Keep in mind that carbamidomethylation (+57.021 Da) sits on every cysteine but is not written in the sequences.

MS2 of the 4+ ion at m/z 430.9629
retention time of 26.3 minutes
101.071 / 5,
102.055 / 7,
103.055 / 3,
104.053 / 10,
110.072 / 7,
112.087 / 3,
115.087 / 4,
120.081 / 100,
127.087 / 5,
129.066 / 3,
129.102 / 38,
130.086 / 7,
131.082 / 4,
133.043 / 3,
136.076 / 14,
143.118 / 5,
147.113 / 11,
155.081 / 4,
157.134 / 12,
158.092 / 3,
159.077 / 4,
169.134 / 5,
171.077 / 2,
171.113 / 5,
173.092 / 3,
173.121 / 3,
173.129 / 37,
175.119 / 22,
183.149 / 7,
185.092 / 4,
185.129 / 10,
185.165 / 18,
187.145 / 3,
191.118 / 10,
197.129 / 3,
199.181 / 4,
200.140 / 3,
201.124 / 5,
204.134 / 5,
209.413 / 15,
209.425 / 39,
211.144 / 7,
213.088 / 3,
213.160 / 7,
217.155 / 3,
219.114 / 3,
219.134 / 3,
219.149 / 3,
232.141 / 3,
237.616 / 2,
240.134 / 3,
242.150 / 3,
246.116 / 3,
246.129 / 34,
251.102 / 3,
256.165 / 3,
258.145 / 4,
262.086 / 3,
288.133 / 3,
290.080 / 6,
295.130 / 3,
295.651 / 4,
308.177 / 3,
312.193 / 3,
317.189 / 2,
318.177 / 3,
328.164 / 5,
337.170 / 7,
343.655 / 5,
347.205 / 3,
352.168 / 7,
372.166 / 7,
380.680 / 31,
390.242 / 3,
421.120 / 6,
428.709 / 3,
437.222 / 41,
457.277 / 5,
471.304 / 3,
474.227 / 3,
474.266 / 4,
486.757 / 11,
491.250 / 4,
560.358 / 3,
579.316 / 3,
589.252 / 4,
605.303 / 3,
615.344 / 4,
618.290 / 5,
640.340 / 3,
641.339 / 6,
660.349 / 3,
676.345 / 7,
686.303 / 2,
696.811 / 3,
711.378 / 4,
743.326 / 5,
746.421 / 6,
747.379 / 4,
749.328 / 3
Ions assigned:
175.119: y1
491.250: y3
246.129: y3(2+)
352.168: y5(2+)
380.680: y6(2+)
437.222: y7(2+)
486.757: y8(2+)
696.811: y11(2+)
201.124: b2
618.290: b5
749.328: b6
158.092: y1-NH3
474.227: y3-NH3
237.616: y3-NH3(2+)
589.252: y4-NH3
295.130: y4-NH3(2+)
686.303: y5-NH3
343.655: y5-NH3(2+)
743.326: y6-NH3
372.166: y6-NH3(2+)
428.709: y7-NH3(2+)
312.193: b3-NH3
173.129: a2
421.120: CEM internal
102.055: imm(E)
104.053: imm(M)
112.087: imm(R-NH3)
133.043: imm(C(cam))
Proposed peptide: SLKCEMVLGPDCRR
Confidence: confident, 99%
Elemental formula: C69H121N23O22S3 | Intensity explained: 35% | Backbone bonds with an ion: 9 of 13 | Stretches of unproven order: S1-L2, C4-E5, P10-D11, C12-R13

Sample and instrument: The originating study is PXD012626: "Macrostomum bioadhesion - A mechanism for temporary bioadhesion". Source organism: Macrostomum lignano. Footprint, tail tissue or PNA pull-down proteins reduced (DTT), alkylated (iodoacetamide), digested with trypsin, chymotrypsin, V8, LysC or LysN, ZipTip C18 cleanup; nano-HPLC C18 column coupled to Q Exactive. Conditions of this sample: strain: DV1. Proteolysis was carried out with trypsin. MS2 spectra: HCD, acquired on Q Exactive.